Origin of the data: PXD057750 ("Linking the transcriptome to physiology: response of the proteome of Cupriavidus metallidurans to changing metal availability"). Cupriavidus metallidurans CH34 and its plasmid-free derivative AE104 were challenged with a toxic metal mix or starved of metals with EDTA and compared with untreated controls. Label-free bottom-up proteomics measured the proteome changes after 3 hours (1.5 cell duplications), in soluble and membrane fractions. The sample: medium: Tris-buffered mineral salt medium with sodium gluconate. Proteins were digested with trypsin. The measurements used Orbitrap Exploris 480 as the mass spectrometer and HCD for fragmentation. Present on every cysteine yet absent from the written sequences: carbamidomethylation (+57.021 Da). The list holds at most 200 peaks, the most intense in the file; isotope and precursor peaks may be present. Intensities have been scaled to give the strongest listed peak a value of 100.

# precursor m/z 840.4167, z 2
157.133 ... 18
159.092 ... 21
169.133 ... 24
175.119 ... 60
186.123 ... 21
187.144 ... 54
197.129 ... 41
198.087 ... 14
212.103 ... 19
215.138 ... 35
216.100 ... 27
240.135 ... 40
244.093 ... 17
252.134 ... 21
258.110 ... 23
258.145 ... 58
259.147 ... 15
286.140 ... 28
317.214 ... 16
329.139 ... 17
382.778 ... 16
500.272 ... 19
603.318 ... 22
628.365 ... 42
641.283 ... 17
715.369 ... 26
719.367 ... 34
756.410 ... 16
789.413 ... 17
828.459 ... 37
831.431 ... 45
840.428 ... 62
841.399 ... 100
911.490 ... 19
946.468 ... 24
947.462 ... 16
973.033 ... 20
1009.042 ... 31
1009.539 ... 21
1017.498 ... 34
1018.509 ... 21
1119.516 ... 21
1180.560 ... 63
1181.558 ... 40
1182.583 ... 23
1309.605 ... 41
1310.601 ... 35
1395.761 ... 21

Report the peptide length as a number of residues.
Residue count: 13.

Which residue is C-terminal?
Arginine (R)

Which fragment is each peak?
159.092 imm W; 175.119 y1; 215.138 a2; 500.272 b4; 603.318 y4; 831.431 y6; 946.468 y7; 1017.498 y8; 1018.509 y8 13C; 1180.560 y9; 1181.558 y9 13C; 1309.605 y10; 1310.601 y10 13C

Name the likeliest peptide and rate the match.
1. LEKEYADLDEIWR [confident, 99%]